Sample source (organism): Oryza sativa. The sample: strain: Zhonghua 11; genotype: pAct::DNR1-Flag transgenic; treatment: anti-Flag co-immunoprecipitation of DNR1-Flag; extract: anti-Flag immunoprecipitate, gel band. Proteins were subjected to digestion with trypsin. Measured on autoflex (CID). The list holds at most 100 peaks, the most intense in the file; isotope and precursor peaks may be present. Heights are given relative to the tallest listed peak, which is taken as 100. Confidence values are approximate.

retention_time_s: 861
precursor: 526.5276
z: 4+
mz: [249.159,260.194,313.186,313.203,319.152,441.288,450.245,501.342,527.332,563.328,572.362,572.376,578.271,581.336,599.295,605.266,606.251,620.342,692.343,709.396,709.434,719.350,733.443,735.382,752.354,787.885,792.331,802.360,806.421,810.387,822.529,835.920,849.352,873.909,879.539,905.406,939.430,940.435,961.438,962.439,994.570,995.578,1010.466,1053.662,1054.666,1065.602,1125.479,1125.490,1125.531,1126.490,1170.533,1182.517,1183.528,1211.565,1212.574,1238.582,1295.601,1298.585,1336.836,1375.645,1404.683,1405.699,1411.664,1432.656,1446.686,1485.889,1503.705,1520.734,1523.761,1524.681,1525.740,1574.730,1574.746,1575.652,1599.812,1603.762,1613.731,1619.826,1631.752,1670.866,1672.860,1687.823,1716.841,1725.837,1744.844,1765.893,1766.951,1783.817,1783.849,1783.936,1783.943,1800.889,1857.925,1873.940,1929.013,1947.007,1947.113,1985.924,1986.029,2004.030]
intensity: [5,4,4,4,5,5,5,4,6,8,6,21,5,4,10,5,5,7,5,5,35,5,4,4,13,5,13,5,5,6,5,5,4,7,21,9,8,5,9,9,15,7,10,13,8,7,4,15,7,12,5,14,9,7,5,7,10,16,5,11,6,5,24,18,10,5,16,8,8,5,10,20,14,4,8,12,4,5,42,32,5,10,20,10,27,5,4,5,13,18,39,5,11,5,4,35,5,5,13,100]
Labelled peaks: {"260.194": "y2", "501.342": "y4", "572.376": "y5", "709.434": "y6", "822.529": "y7", "879.539": "y8", "994.570": "y9", "1065.602": "y10", "1599.812": "y14", "1670.866": "y15", "835.920": "y15(2+)", "1783.943": "y16", "1947.007": "y17", "2004.030": "y18", "1929.013": "y17-H2O", "1986.029": "y18-H2O", "313.186": "int AQL", "450.245": "int LHAQ", "995.578": "y9 iso1"}
Shortlist:
#1 VGYIAH[+57.0215]PNEADGLHAQLLK [30%]
#2 VGYIAHPNE[+57.0215]ADGLHAQLLK [25%]
#3 [+57.0215]-VGYIAHPNEADGLHAQLLK [15%]
The doubt is over which residue is modified.
Measured neutral mass: 2102.081 Da